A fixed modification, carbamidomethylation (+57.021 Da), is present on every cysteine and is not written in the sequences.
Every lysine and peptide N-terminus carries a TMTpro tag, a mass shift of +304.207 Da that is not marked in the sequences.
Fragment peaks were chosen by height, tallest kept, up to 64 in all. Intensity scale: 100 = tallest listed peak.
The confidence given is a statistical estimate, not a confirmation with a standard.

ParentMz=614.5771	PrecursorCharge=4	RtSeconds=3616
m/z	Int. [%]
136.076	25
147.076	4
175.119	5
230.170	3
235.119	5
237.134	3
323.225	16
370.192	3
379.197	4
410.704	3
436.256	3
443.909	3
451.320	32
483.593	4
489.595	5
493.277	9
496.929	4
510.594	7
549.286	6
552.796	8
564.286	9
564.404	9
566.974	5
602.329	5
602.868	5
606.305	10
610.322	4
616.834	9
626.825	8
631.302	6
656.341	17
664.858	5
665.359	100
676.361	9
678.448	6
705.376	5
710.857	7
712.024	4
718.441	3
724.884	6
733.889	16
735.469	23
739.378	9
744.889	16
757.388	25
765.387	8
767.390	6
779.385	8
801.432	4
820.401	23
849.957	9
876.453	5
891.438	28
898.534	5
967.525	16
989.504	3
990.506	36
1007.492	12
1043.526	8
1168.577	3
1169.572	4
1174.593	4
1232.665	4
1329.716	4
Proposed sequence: MGYTPLHVGCHYGNIK (confident, 99%)
Mods: only the fixed ones
Formula: C98[13C]14H173N25[15N]4O28S2
Error: -0.2 ppm
Matched intensity: 42%
Backbone bonds with an ion: 14 of 15
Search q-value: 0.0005
Protein: Ankyrin-3 (Ank3, G5E8K5)
Protein positions: 712-727
Residues whose order the peaks leave open: G9-C10
Identified fragments: 451.32 = y1; 564.40 = y2; 678.45 = y3; 735.47 = y4; 898.53 = y5; 626.83 = y8^2; 676.36 = y9^2; 744.89 = y10^2; 496.93 = y10^3; 801.43 = y11^2; 849.96 = y12^2; 566.97 = y12^3; 436.26 = b1; 493.28 = b2; 656.34 = b3; 757.39 = b4; 967.53 = b6; 552.80 = b7^2; 602.33 = b8^2; 710.86 = b10^2; 779.39 = b11^2; 631.30 = b14^3; 718.44 = y4-NH3; 739.38 = b4-H2O; 610.32 = precursor-NH3^4; 237.13 = int HV; 136.08 = immonium Y

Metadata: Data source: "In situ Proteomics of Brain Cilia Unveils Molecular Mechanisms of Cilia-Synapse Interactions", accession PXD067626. Organism(s): Mus musculus. Sample conditions: extract: streptavidin-enriched biotinylated proteins; fraction: fraction 10. Peptides were generated by digestion with trypsin. Fragmented using HCD.